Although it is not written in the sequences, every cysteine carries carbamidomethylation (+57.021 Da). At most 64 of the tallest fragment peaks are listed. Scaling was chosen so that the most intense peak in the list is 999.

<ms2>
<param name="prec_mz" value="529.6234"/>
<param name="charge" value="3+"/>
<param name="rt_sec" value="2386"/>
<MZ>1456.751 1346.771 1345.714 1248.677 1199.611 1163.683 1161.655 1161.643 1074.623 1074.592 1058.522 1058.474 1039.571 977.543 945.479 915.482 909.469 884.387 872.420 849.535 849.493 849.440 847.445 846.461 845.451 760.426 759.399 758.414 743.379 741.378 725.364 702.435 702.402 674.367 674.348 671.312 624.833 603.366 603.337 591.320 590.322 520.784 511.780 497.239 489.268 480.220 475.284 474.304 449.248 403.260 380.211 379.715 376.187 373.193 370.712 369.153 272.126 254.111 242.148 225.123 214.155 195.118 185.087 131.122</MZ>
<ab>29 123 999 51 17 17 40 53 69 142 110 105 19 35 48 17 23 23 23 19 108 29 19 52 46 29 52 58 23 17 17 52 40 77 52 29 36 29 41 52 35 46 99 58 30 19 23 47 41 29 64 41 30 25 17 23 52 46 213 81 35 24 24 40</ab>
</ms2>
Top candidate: IQPSSPQFVEAQKK
Confidence: confident
PTMs: none
Elemental formula: C71H115N19O22
Precursor error: +1.2 ppm
Matched intensity: 54%
Bonds covered: 10 of 13
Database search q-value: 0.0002
From protein: Sh3-containing grb2 protein 1 (Endophilin II) (D915_000876, A0A4E0RJ90)
Species: Fasciola hepatica
Measured neutral mass: 1585.848 Da
Order not shown by the fragments: I1-Q2, Q12-K14
Labelled peaks:
* 214.155 = a2
* 225.123 = b2-17
* 242.148 = b2
* 254.111 = internal PSS-18
* 272.126 = internal PSS
* 376.187 = internal FVE
* 403.260 = y3
* 474.304 = y4
* 489.268 = y8(2+)
* 497.239 = internal PSSPQ
* 603.337 = y5
* 624.833 = y11(2+)
* 702.402 = y6
* 849.493 = y7
* 977.543 = y8
* 1074.592 = y9
* 1161.643 = y10
* 1248.677 = y11
* 1345.714 = y12
* 1456.751 = y13-17

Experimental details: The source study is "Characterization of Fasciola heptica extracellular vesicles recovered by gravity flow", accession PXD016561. The sample material stems from Fasciola hepatica. The study characterises the protein cargo of extracellular vesicles released in vitro by adult Fasciola hepatica and isolated by a gravity flow dialysis method, comparing it with vesicles from differential centrifugation, and tests their immunomodulatory effects on murine dendritic cells. The deposited data are a shotgun proteomics identification of the gravity-flow vesicles. Extracellular vesicles from 5 h adult worm excretory-secretory culture, concentrated by gravity flow dialysis (1000 kDa) and 0.2 µm filtered; in-solution trypsin digestion, C18 stage tip, nanoLC-ESI-MS/MS on Orbitrap Fusion, Mascot/Scaffold search. Sample conditions: material: extracellular vesicles from excretory-secretory products; time: adult stage, 5 h culture; extract: gravity flow dialysis isolation. The proteins had been digested by trypsin.